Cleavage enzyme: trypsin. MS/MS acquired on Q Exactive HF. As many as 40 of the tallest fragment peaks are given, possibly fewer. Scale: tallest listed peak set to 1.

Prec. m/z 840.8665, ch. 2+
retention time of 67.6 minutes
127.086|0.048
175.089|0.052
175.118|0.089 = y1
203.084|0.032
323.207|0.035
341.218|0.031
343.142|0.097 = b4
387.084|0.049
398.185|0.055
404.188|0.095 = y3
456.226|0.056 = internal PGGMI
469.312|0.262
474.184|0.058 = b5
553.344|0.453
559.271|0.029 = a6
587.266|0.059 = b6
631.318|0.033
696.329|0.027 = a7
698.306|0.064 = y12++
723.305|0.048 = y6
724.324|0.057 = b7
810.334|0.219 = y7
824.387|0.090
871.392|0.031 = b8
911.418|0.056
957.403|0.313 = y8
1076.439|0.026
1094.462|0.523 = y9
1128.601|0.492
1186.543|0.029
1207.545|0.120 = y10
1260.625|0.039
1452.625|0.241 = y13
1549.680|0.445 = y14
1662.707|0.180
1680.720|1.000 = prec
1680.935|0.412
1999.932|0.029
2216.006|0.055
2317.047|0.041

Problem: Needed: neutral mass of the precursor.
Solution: 1679.718 Da, where the mass equals 2 times (m/z − 1.00728).

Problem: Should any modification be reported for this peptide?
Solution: No, nothing to report.

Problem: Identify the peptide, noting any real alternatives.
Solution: MPGGMIHFSGFDNDR - almost certain

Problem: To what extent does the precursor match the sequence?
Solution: The deviation from the calculated m/z of 840.8665 is 0.0 ppm.